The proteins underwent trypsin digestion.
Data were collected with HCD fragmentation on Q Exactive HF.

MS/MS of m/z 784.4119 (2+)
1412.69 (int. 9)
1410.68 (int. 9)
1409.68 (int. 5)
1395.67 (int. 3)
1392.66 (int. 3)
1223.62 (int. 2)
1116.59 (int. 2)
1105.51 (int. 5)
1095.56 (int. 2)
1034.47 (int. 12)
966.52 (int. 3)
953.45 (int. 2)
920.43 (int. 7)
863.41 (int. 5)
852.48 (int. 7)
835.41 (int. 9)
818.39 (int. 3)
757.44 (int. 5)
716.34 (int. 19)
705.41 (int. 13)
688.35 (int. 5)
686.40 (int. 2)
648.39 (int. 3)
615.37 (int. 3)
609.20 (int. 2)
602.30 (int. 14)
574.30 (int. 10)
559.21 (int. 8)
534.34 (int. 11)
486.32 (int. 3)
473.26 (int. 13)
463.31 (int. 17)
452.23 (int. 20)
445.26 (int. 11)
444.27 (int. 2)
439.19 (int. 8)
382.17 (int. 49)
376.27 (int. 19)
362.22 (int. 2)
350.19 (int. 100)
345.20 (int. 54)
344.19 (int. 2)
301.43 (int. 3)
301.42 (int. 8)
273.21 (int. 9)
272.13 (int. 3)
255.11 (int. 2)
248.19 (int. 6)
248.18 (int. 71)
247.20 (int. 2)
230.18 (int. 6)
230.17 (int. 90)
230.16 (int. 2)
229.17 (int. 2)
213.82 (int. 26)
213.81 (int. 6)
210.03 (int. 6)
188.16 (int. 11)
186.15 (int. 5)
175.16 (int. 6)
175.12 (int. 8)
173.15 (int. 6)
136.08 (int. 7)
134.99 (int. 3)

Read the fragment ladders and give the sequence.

From precursor m/z 784.4119 and charge 2+, the neutral mass comes to 1566.809 Da.

Here is the y series, read from the C-terminus and starting from water plus a proton (19.018):
y1 376.27: +357.25 = K(+229.16)
y2 463.31: +87.04 = S
y3 534.34: +71.03 = A
y4 648.39: +114.05 = N
y5 705.41: +57.02 = G
y6 852.48: +147.07 = F
y7 966.52: +114.04 = N
y8 1095.56: +129.04 = E
y9 1223.62: +128.06 = Q
Delta (MH+ - last y): 344.20 = D with the terminal +229.16

b series, read from the N-terminus, starting from a proton (1.007):
b1 345.20: +344.19 = D with the terminal +229.16
b2 473.26: +128.06 = Q
b3 602.30: +129.04 = E
b4 716.34: +114.04 = N
b5 863.41: +147.07 = F
b6 920.43: +57.02 = G
b7 1034.47: +114.04 = N
b8 1105.51: +71.04 = A
How far from the last b ion to MH+ minus water? 444.30 = a mass that would fit K(+229.16) + S

So the match is [TMT6plex]-DQENFGNASK[TMT6plex], and its mass works out to 1566.804 Da.

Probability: 99%
What each peak is: 230.17 = intact tag, 345.20 = b1, 376.27 = y1, 445.26 = a2, 463.31 = y2, 473.26 = b2, 534.34 = y3, 574.30 = a3, 602.30 = b3, 648.39 = y4, 688.35 = a4, 705.41 = y5, 716.34 = b4, 835.41 = a5, 852.48 = y6, 863.41 = b5, 920.43 = b6, 966.52 = y7, 1034.47 = b7, 1095.56 = y8, 1105.51 = b8, 1223.62 = y9